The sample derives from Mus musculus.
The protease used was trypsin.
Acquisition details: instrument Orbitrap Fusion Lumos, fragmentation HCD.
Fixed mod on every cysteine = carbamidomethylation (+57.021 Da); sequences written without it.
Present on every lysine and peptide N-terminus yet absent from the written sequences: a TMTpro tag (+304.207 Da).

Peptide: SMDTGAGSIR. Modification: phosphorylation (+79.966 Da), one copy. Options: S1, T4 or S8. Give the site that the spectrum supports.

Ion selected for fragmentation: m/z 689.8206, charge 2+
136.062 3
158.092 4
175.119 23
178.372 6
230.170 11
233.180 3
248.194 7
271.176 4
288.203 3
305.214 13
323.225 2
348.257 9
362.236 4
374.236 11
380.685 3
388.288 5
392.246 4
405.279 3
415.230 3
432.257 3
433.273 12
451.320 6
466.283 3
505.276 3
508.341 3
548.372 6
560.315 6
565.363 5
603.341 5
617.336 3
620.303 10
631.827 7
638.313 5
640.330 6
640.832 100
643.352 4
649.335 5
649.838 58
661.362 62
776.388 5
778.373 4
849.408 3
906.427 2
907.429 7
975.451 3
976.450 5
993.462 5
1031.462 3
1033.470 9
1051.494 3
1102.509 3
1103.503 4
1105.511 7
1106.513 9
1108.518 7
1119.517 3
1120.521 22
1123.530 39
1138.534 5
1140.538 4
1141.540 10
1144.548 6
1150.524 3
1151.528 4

S1 carries the modification: S[Phospho]MDTGAGSIR. y7 at 661.362, y8 at 776.388 and y9 at 907.429 can be matched with the modification on S1, but not with it on T4. y6 at 560.315, y7 at 661.362 and y9 at 907.429 will fit S1 but will not fit S8.

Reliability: 0.99
Labelled peaks:
prec-H3PO4++ 640.832
y7 661.362
y1 175.119
cleaved tag 305.214
b3-H3PO4 620.303
y9 907.429
y6 560.315
b8-H3PO4 993.462
y8 776.388
y7-H2O 643.352
y1-NH3 158.092
b5-H3PO4 778.373
y2-NH3 271.176
y2 288.203
b6-H3PO4 849.408
y4-NH3 415.230
y4 432.257
b2-H3PO4 505.276
b7-H3PO4 906.427